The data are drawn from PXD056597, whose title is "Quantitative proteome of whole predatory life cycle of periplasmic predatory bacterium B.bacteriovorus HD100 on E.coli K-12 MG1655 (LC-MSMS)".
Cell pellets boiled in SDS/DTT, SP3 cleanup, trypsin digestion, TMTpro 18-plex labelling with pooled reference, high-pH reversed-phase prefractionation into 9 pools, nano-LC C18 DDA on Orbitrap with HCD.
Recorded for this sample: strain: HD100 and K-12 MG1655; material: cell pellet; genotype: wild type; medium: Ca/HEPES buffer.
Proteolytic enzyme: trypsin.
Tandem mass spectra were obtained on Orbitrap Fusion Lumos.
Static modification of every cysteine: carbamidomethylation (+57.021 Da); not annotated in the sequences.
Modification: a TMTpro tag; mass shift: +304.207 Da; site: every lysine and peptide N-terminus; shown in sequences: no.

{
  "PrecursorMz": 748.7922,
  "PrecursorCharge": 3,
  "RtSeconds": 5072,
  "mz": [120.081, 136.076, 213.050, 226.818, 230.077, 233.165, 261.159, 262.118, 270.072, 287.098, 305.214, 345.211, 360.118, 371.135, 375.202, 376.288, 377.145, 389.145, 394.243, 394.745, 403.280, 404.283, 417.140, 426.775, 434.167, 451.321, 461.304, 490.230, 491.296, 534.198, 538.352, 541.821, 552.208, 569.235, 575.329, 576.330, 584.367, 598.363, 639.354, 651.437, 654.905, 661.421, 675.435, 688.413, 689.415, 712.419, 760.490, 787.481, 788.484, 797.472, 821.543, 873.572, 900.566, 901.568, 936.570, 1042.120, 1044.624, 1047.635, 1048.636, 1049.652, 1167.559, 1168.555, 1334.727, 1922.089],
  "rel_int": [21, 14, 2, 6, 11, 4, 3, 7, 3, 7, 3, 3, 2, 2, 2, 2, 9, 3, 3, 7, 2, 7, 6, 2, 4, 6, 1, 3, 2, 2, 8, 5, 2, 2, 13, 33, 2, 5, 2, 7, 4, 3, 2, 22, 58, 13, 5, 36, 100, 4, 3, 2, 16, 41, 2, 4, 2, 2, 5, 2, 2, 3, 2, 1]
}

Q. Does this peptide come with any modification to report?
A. The answer is no.

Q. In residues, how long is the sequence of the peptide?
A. 12 amino acid residues.

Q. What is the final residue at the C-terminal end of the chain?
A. Lysine [K].

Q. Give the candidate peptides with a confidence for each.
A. {"KDETILDAVLSK": "firm, 99%"}

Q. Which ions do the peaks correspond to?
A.
305.214: tag ion
426.775: b2++
451.321: y1
491.296: b3++
538.352: y2
541.821: b4++
598.363: b5++
651.437: y3
654.905: b6++
712.419: b7++
797.472: b9++
821.543: y5
936.570: y6
1049.652: y7

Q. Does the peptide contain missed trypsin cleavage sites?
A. Missed cleavages: 1; C-terminal to K1.